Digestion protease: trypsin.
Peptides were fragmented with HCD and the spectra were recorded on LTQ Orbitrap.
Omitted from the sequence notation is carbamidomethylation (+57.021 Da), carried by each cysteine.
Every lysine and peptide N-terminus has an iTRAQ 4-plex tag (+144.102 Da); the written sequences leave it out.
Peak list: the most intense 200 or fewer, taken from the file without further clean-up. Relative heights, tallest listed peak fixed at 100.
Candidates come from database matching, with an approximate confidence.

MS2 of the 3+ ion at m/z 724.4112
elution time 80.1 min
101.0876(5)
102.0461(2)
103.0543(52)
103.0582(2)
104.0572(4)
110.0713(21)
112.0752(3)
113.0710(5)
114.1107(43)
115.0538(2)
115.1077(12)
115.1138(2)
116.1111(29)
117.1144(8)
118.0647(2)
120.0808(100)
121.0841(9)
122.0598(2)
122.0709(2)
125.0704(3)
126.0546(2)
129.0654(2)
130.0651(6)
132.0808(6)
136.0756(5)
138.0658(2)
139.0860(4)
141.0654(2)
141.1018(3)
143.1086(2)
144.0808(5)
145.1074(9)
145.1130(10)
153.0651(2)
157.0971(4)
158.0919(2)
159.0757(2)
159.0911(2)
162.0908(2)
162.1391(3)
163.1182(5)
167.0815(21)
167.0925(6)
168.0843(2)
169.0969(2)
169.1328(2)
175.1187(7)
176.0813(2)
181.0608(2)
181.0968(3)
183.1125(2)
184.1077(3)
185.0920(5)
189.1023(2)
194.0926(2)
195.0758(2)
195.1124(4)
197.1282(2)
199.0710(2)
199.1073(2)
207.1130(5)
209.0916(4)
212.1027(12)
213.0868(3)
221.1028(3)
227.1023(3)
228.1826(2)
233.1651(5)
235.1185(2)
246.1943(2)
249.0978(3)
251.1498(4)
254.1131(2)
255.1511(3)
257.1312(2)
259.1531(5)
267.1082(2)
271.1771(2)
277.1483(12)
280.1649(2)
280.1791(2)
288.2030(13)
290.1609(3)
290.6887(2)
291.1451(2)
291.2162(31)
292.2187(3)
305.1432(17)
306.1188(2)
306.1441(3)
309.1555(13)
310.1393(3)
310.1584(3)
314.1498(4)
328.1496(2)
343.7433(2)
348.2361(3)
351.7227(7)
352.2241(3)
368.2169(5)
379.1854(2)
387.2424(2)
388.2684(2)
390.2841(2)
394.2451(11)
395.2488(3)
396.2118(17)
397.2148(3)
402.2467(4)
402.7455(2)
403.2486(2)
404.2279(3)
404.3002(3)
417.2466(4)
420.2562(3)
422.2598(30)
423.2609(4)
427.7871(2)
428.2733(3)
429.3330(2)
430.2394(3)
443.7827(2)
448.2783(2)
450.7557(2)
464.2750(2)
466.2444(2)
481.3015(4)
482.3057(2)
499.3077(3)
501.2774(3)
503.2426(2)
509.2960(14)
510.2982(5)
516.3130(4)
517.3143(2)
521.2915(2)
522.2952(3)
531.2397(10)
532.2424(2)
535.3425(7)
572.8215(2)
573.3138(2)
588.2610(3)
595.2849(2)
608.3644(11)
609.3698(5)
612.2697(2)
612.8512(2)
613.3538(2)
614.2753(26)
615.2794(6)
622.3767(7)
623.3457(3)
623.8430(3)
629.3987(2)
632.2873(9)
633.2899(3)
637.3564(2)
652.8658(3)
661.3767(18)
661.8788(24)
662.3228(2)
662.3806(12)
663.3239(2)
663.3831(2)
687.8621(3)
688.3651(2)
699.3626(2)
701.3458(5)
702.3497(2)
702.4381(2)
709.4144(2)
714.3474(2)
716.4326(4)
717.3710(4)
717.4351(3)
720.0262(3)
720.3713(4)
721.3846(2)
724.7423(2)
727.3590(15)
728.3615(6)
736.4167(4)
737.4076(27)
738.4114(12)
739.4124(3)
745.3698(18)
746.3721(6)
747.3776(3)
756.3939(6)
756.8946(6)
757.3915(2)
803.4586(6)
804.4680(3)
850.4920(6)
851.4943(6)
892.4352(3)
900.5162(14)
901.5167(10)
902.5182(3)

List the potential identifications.
NHLVEIPPNLPSSLVELR (prob. 0.99)

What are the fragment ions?
110.07 -> imm. H; 114.11 -> tag reporter; 115.11 -> tag reporter; 115.11 -> tag reporter; 116.11 -> tag reporter; 117.11 -> tag reporter; 158.09 -> y1-NH3; 175.12 -> y1; 255.15 -> b3^2; 259.15 -> b1; 271.18 -> y2-NH3; 288.20 -> y2; 309.16 -> internal PPN; 310.16 -> internal PPN 13C; 368.22 -> a2; 379.19 -> b2-NH3; 396.21 -> b2; 397.21 -> b2 13C; 417.25 -> y3; 481.30 -> a3; 482.31 -> a3 13C; 509.30 -> b3; 510.30 -> b3 13C; 516.31 -> y4; 517.31 -> y4 13C; 608.36 -> b4; 609.37 -> b4 13C; 612.85 -> y11^2; 613.35 -> y11^2 13C; 629.40 -> y5; 652.87 -> y12-NH3^2; 661.38 -> y12^2; 661.88 -> y12^2 13C; 662.38 -> y12^2 13C2; 709.41 -> a5; 716.43 -> y6; 717.44 -> y6 13C; 737.41 -> b5; 738.41 -> b5 13C; 739.41 -> b5 13C2; 803.46 -> y7; 804.47 -> y7 13C; 850.49 -> b6; 851.49 -> b6 13C; 900.52 -> y8; 901.52 -> y8 13C; 902.52 -> y8 13C2

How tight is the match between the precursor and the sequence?
With a calculated m/z of 724.4150, the error comes to -5.3 ppm.

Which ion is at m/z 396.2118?
It is b2 at m/z 396.2118: the first 2 residues (NH), charge 1+.